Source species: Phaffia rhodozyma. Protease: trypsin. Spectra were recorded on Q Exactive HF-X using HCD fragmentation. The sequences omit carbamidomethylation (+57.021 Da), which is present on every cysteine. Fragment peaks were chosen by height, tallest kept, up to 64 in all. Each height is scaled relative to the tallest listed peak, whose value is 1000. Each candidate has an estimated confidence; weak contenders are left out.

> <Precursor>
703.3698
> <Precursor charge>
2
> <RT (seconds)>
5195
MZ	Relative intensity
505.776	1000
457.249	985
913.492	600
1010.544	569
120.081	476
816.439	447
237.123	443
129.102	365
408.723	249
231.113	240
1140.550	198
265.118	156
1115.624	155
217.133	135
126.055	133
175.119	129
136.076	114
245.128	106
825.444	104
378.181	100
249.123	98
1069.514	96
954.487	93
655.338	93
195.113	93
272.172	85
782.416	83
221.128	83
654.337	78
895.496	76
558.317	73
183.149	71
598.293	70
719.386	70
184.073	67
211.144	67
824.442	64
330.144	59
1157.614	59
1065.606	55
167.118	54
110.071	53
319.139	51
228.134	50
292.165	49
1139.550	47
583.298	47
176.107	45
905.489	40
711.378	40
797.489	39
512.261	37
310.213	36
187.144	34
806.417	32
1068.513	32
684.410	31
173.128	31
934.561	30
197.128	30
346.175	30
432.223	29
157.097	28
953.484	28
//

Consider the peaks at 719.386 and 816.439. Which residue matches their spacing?
The gap equals 97.053 and corresponds to proline (P), which has a residue mass of 97.053.

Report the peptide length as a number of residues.
A total of 13 residues.

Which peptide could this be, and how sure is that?
FTFPPPGSLMGVR
Probability correct: 99%

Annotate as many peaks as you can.
120.08 [immonium F] | 129.10 [int(GV-CO)] | 157.10 [int(GV)] | 167.12 [int(PP-CO)] | 175.12 [y1] | 195.11 [int(PP)] | 217.13 [int(FP-CO)] | 221.13 [a2] | 231.11 [b2-H2O] | 245.13 [int(FP)] | 249.12 [b2] | 292.17 [int(PPP)] | 346.18 [int(TFP)] | 378.18 [b3-H2O] | 408.72 [y8++] | 457.25 [y9++] | 505.78 [y10++] | 719.39 [y7] | 816.44 [y8] | 913.49 [y9] | 1010.54 [y10] | 1157.61 [y11]

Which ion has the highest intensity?
The m/z 505.776 peak is y10++, meaning the last 10 residues (PPPGSLMGVR), charge 2+.

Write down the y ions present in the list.
y1, y7, y8, y9, y10 and y11.

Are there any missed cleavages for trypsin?
No.